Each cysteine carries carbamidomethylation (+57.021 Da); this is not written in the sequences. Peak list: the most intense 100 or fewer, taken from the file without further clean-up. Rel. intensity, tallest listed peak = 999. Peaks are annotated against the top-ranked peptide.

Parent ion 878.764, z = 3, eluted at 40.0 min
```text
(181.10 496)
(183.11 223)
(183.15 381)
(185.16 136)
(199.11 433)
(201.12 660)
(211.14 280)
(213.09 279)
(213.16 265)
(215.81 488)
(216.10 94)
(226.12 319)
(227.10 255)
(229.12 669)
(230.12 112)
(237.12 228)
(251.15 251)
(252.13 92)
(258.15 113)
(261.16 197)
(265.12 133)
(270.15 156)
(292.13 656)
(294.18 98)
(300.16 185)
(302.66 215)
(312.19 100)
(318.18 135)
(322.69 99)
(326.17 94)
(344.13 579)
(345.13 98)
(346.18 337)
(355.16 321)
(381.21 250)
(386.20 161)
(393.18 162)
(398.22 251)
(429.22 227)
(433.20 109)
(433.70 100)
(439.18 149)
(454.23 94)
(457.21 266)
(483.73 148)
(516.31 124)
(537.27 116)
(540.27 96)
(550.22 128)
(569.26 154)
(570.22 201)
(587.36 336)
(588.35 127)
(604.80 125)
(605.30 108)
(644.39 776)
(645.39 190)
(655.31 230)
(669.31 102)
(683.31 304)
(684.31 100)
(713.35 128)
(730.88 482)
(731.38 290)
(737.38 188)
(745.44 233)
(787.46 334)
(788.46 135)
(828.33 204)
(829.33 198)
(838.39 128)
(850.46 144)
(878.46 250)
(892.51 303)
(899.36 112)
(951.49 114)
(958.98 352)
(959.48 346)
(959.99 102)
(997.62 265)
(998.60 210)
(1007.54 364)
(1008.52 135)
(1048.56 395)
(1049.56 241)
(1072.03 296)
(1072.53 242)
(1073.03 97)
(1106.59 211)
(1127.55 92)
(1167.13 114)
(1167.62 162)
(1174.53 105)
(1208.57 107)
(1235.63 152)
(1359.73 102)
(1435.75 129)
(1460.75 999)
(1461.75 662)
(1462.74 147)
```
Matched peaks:
  1460.75 y12
  644.39 y5
  1461.75 y12 iso1
  201.12 b2
  344.13 internal-PDM
  730.88 y12^2+
  1007.54 y8
  958.98 y16^2+
  959.48 y16^2+ iso1
  346.18 b3-18
  355.16 internal-QPE
  683.31 internal-PEPDML
  892.51 y7
  1072.03 y18^2+
  731.38 y12^2+ iso1
  457.21 internal-PDML
  1072.53 y18^2+ iso1
  745.44 y6
  183.11 b2-18
  1106.59 y9
  570.22 internal-PEPDM
  645.39 y5 iso1
  393.18 internal-TYQ
  569.26 internal-PQEVD
  1235.63 y10
  439.18 internal-PEPD
  1462.74 y12 iso2
  1208.57 y20-18^2+
  1174.53 b10
  959.99 y16^2+ iso2
  684.31 internal-PEPDML iso1
  322.69 y5^2+
  345.13 internal-PDM iso1
  1073.03 y18^2+ iso2
  454.23 internal-PQEV
  1127.55 y19-17^2+
First choice: VTYQPEPDMLPQEVDFTPPFKR, 0.90
Modifications: none; Formula: C121H180N28O36S; Intensity explained: 44%; Protein match: Lysine--tRNA ligase (A0A068Y2T6); Position in protein: 346-367; Organism: Echinococcus multilocularis; Precursor neutral mass: 2633.270 Da; Order taken from the database: V1-T2, Y3-Q4, P5-E6, P7-L10, P11-Q12, P18-R22

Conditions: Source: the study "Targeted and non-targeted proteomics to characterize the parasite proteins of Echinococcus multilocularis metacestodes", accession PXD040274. Derived from Echinococcus multilocularis. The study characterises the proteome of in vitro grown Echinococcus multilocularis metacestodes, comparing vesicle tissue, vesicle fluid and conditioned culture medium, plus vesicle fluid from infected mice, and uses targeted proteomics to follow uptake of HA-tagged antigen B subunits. Recorded for this sample: material: metacestode vesicle tissue; method: nanoLC C18, Q Exactive, data-dependent label-free. The proteins had been digested by trypsin. Spectra were acquired by HCD fragmentation.